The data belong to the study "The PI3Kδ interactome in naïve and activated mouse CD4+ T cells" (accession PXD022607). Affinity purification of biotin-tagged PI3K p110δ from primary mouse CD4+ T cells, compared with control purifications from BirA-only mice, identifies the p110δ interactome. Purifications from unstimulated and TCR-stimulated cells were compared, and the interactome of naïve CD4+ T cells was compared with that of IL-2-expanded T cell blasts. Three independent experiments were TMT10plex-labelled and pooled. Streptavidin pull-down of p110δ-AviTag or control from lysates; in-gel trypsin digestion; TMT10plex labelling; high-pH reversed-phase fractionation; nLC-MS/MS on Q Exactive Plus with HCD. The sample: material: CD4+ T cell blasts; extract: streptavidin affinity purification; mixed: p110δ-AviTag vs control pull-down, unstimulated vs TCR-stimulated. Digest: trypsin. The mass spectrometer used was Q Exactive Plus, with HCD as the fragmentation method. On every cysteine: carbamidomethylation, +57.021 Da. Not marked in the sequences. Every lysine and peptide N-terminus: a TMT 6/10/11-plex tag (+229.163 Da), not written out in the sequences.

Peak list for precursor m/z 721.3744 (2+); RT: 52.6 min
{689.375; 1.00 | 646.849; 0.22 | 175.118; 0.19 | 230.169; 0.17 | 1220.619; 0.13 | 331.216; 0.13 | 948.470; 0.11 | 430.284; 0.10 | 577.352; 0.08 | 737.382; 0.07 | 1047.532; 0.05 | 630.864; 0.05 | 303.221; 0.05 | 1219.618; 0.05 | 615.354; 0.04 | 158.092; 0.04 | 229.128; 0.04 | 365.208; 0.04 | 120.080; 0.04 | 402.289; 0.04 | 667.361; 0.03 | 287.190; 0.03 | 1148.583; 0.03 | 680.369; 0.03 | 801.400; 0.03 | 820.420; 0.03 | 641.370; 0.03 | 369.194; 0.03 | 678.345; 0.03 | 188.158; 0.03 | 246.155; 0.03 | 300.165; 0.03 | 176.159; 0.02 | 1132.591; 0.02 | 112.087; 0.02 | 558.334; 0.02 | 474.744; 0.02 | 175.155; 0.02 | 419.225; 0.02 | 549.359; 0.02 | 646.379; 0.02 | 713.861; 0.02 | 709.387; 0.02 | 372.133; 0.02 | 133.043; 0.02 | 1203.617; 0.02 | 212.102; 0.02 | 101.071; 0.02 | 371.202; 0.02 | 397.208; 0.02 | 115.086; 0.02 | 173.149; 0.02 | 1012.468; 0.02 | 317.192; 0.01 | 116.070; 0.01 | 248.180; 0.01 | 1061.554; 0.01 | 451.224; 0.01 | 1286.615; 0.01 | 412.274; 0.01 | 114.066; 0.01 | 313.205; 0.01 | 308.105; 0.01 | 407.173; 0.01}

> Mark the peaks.
parent-CH4SO^2+ (689.375); y1 (175.118); intact tag (230.169); b1 (331.216); y8-CH4SO (948.470); b2 (430.284); b3 (577.352); b4 (737.382); y9-CH4SO (1047.532); a1 (303.221); y1-NH3 (158.092); y2-NH3 (229.128); F immonium (120.080); a2 (402.289); y7-CH4SO (801.400); b5-CH4SO (820.420); y6-CH4SO (641.370); y2 (246.155); y3-NH3 (300.165); b8-CH4SO (1132.591); R-NH3 immonium (112.087); y5 (558.334); a3 (549.359); a4 (709.387); C(cam) immonium (133.043); Q immonium (101.071); b6 (1012.468); y3 (317.192); b7-CH4SO (1061.554); b2-H2O (412.274); VFC internal (407.173)

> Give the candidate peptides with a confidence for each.
TVFCM(+15.99)QLAAR (99%)

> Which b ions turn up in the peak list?
b1, b2, b3, b4 and b6.

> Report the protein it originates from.
RNA-binding protein 39 (Rbm39, Q8VH51), residues 154 to 163.

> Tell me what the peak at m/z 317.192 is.
m/z 317.192 is assigned as y3, that is, the last 3 residues (AAR), charge 1+.

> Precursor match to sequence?
Theoretical m/z 721.3783; mass error -5.4 ppm.